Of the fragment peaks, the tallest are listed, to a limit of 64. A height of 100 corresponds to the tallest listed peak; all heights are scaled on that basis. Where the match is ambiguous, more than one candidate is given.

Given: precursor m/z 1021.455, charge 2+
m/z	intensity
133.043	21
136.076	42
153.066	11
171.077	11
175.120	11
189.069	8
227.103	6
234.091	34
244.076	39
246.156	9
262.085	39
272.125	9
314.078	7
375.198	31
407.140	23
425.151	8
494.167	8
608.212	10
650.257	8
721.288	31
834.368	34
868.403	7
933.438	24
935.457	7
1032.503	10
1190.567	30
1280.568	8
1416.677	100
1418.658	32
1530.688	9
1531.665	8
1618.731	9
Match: C[+57.0215]TYSNPEGTVVLAC[+57.0215]DEAR 0.99
Molecular formula: C83H132N24O32S2; Precursor neutral mass: 2040.895 Da; Order not shown by the fragments: C1-T2, S4-N5, P6-E7, G8-T9, C14-D15
Fragment matches: a1 at 133.043, immonium Y at 136.076, y1 at 175.120, internal PE at 227.103, a2 at 234.091, b2-H2O at 244.076, y2 at 246.156, b2 at 262.085, y3 at 375.198, b3-H2O at 407.140, b3 at 425.151, b4-H2O at 494.167, b5-H2O at 608.212, y5 at 650.257, y6 at 721.288, y7 at 834.368, y8 at 933.438, y9 at 1032.503, y11 at 1190.567, y13 at 1416.677

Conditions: Taxonomy: Canis lupus familiaris. Sample conditions: material: serum; extract: SCX elution 100 mM NH4HCO3. The protease used was trypsin. Analysis was carried out on Q Exactive.